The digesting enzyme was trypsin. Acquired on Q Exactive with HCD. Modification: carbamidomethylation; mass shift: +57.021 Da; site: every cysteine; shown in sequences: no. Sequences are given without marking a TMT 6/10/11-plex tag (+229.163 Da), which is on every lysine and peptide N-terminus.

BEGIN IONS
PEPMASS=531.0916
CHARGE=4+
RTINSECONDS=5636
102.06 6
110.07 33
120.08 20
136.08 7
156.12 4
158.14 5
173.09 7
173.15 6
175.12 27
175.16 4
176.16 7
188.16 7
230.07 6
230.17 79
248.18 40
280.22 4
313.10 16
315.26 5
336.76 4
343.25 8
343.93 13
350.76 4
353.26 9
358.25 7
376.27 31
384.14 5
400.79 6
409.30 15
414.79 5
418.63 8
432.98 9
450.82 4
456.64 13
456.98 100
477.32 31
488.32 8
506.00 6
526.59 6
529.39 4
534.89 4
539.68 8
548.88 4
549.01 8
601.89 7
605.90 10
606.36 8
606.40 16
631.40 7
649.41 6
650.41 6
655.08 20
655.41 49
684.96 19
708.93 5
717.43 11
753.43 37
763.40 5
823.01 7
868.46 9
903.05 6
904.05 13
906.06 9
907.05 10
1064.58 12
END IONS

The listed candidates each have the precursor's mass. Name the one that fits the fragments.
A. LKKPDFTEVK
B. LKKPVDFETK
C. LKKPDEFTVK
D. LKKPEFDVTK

Option B.

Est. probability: 99%
Peak assignments: 376.27 -> y(1)+; 477.32 -> y(2)+; 606.36 -> y(3)+; 753.43 -> y(4)+; 868.46 -> y(5)+; 1064.58 -> y(7)+; 343.25 -> b(1)+; 350.76 -> b(2)++; 529.39 -> b(3)++; 353.26 -> b(3)+++; 418.63 -> b(5)+++; 684.96 -> b(6)++; 456.98 -> b(6)+++; 506.00 -> b(7)+++; 823.01 -> b(8)++; 549.01 -> b(8)+++; 315.26 -> a(1)+; 526.59 -> precursor-H2O++++; 102.06 -> immonium E; 120.08 -> immonium F; 230.17 -> cleaved tag